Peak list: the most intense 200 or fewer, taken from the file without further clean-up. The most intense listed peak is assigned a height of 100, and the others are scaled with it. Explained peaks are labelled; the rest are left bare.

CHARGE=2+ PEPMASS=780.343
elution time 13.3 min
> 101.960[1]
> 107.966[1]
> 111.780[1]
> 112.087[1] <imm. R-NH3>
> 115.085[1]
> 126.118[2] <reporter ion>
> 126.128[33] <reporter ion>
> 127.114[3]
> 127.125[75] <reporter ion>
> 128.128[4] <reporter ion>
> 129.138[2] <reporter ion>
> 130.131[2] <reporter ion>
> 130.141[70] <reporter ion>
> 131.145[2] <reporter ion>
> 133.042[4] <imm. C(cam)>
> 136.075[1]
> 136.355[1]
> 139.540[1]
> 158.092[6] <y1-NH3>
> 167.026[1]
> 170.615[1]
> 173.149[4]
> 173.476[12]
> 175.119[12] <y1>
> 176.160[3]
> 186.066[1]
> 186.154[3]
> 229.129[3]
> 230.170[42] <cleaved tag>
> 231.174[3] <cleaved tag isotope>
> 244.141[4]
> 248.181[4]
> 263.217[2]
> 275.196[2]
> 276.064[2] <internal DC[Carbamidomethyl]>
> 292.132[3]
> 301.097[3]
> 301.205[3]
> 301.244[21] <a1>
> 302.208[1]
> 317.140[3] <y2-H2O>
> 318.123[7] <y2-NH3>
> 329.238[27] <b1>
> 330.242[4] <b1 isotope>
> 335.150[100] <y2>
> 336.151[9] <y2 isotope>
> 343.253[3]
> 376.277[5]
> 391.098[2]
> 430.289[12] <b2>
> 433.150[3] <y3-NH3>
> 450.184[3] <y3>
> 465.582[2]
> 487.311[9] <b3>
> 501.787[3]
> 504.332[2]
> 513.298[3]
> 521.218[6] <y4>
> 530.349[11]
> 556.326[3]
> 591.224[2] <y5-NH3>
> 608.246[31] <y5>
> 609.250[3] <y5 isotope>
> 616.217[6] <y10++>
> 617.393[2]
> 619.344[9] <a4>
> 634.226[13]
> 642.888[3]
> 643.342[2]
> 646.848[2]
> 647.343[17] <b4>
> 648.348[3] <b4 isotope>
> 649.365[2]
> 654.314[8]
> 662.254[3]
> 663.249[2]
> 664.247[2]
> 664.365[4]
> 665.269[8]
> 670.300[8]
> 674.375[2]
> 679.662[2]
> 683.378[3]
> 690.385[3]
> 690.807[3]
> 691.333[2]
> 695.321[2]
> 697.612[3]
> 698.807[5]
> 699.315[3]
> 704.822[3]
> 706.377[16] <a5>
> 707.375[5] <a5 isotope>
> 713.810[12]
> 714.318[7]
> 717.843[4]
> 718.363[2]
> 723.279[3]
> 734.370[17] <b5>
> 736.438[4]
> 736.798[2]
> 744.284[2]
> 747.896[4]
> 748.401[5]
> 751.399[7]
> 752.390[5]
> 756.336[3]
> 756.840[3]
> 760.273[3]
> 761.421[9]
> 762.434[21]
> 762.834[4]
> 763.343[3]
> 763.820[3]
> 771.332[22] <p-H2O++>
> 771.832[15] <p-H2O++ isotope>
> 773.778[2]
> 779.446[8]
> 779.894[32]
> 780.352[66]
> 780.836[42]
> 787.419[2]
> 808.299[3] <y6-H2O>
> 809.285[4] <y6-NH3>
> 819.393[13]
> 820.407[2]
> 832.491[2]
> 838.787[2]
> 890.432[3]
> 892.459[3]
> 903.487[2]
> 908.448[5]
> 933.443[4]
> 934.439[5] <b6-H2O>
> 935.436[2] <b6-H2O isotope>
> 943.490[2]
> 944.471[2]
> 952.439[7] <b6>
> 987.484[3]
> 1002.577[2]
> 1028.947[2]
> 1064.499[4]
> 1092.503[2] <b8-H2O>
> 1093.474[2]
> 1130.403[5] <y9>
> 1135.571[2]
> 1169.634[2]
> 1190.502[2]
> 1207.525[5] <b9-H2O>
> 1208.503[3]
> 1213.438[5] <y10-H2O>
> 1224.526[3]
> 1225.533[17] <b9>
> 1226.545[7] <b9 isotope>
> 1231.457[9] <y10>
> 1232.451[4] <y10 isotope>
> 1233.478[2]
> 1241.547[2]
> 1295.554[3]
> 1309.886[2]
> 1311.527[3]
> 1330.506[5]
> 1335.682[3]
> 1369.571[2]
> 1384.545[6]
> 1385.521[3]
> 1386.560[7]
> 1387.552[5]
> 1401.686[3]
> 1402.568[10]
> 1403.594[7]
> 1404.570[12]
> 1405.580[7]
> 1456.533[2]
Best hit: [TMT6plex]-VTGC[Carbamidomethyl]SW[Dioxidation]SADC[Carbamidomethyl]R
Reliability: 90%
Modified residues: a TMT 6/10/11-plex tag on the N-terminus, carbamidomethylation on C4, dioxidation on W6 and carbamidomethylation on C10
Formula: C59[13C]4H99N18[15N]O23S2
Calculated mass: 1558.6707 Da
Backbone bonds with an ion: 10 of 10
Protein: Ion transport domain-containing protein (CHLRE_10g434600v5, A0A2K3DA34)
Protein positions: 951-961
Order taken from the database: none

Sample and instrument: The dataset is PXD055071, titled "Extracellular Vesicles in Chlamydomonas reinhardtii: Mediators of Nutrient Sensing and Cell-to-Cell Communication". Taxon: Chlamydomonas reinhardtii. Experimental condition: material: extracellular vesicles from culture medium. The proteins underwent trypsin digestion. Instrument and fragmentation method: Orbitrap Fusion, HCD.